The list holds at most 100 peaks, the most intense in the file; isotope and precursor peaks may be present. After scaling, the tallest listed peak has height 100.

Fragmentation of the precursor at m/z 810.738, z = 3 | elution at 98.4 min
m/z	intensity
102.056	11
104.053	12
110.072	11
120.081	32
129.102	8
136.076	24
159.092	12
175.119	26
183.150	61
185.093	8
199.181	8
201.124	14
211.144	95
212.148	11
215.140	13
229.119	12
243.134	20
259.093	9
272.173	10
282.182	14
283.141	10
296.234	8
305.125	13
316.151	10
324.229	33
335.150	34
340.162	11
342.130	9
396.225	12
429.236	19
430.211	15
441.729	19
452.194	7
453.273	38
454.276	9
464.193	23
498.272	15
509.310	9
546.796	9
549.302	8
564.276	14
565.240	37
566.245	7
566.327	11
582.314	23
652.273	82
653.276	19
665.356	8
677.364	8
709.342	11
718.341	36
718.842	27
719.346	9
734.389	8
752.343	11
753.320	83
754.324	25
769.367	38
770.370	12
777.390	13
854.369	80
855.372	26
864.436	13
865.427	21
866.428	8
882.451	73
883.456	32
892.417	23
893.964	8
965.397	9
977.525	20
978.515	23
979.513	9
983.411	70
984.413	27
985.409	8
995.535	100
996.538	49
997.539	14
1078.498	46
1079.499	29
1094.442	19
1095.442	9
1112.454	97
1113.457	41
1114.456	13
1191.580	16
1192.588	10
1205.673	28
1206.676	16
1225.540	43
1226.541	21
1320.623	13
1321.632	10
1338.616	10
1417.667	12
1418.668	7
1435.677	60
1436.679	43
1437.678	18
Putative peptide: LGMQGPGQLIPLIEETTSTEC(+57.02)R
Probability: 99%
PTMs: carbamidomethylation on C21 | Calculated mass: 2429.1930 Da | Explained intensity: 81% | Cleavages seen: 15 of 21 | Observed mass: 2429.192 Da
Matched peaks: {"102.056": "imm(E)", "104.053": "imm(M)", "175.119": "y1", "183.150": "IP-28 internal", "211.144": "IP internal", "212.148": "IP internal 13C", "215.140": "IE-28 internal", "243.134": "IE internal", "259.093": "EE internal", "283.141": "QGP internal", "324.229": "LIP internal", "335.150": "y2", "340.162": "QGPG internal", "396.225": "PGQL internal", "430.211": "b4", "453.273": "PLIE internal", "454.276": "PLIE internal 13C", "464.193": "y3", "509.310": "PGQLI internal", "565.240": "y4", "566.245": "y4 13C", "582.314": "PLIEE internal", "652.273": "y5", "653.276": "y5 13C", "709.342": "y12-18^2+", "718.341": "y12^2+", "718.842": "y12^2+ 13C", "719.346": "y12^2+ 13C2", "752.343": "b8-17", "753.320": "y6", "754.324": "y6 13C", "769.367": "b8", "770.370": "b8 13C", "854.369": "y7", "855.372": "y7 13C", "864.436": "b9-18", "865.427": "b9-17", "866.428": "b9-17 13C", "882.451": "b9", "883.456": "b9 13C", "965.397": "y8-18", "977.525": "b10-18", "978.515": "b10-17", "979.513": "b10-17 13C", "983.411": "y8", "984.413": "y8 13C", "985.409": "y8 13C2", "995.535": "b10", "996.538": "b10 13C", "997.539": "b10 13C2", "1094.442": "y9-18", "1095.442": "y9-18 13C", "1112.454": "y9", "1113.457": "y9 13C", "1114.456": "y9 13C2", "1205.673": "b12", "1206.676": "b12 13C", "1225.540": "y10", "1226.541": "y10 13C", "1320.623": "y11-18", "1321.632": "y11-18 13C", "1338.616": "y11", "1417.667": "y12-18", "1418.668": "y12-18 13C", "1435.677": "y12", "1436.679": "y12 13C", "1437.678": "y12 13C2"}

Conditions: The sample comes from Homo sapiens. The proteins underwent trypsin digestion. Fragmentation was carried out by HCD.